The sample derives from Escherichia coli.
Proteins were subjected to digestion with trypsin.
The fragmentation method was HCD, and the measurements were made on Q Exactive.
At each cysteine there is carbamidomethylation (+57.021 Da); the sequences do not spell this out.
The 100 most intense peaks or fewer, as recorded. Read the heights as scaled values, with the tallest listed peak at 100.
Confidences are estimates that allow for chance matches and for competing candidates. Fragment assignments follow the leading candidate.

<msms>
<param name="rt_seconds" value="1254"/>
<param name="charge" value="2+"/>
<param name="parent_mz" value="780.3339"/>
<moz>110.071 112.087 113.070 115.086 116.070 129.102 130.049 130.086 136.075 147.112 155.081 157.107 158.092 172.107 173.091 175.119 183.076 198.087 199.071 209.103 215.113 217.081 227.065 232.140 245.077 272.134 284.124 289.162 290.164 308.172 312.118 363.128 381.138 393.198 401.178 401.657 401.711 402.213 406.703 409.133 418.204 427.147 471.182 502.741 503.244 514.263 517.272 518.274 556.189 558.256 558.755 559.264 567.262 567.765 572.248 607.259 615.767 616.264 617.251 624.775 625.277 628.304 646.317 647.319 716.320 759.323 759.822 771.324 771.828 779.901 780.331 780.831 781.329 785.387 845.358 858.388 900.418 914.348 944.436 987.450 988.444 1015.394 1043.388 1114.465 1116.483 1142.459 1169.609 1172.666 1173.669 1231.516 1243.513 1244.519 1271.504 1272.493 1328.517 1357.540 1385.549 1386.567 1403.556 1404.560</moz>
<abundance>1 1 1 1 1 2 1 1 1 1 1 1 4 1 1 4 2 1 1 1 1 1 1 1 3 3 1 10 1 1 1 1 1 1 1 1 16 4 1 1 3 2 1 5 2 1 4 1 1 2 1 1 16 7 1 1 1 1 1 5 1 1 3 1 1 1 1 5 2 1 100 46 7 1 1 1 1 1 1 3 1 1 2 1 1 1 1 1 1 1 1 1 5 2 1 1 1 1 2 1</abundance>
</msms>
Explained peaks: y1 at 175.119, y2 at 232.140, y3 at 289.162, y4 at 418.204, y5 at 517.272, y6 at 646.317, y7(2+) at 401.711, y9(2+) at 502.741, y10(2+) at 567.262, y11(2+) at 624.775, b2 at 183.076, b3 at 312.118, b4 at 427.147, b5 at 556.189, b8 at 914.348, b9 at 1043.388, b10 at 1142.459, b11 at 1271.504, b12 at 1328.517, b13 at 1385.549, y1-H2O at 157.107, y1-NH3 at 158.092, y2-NH3 at 215.113, y3-NH3 at 272.134, y4-NH3 at 401.178, y6-H2O at 628.304, y7-NH3 at 785.387, y7-NH3(2+) at 393.198, y8-NH3 at 900.418, y9-NH3 at 987.450, y10-NH3 at 1116.483, y10-H2O(2+) at 558.256, y11-NH3 at 1231.516, y11-H2O(2+) at 615.767, b4-H2O at 409.133, a2 at 155.081, a3 at 284.124, a9 at 1015.394, a10 at 1114.465, a11 at 1243.513, a13 at 1357.540, prec-H2O(2+) at 771.324, prec(2+) at 780.331, int ES-H2O at 199.071, int ES at 217.081, int ED-H2O at 227.065, int ED at 245.077, int REVE at 514.263, immonium R-NH3 at 112.087, y3+i at 290.164, y7(2+)+i at 402.213, y9(2+)+i at 503.244, y5+i at 518.274, y10-H2O(2+)+i at 558.755, y10(2+)+i at 567.765, y11-H2O(2+)+i at 616.264, y11(2+)+i at 625.277, y6+i at 647.319, prec-H2O(2+)+i at 771.828, prec(2+)+i at 780.831, prec(2+)+2i at 781.329, a11+i at 1244.519
Peptide candidates:
- [Gln->pyro-Glu]-QAEDESDREVEGGR: confident, 99%
PTMs: cyclisation to pyroglutamate on the N-terminus
Monoisotopic mass: 1558.6496 Da
Error: +2.4 ppm
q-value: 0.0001
From protein: Translation initiation factor IF-2 (infB, P0A706)
Location: 238-251
Species: Escherichia coli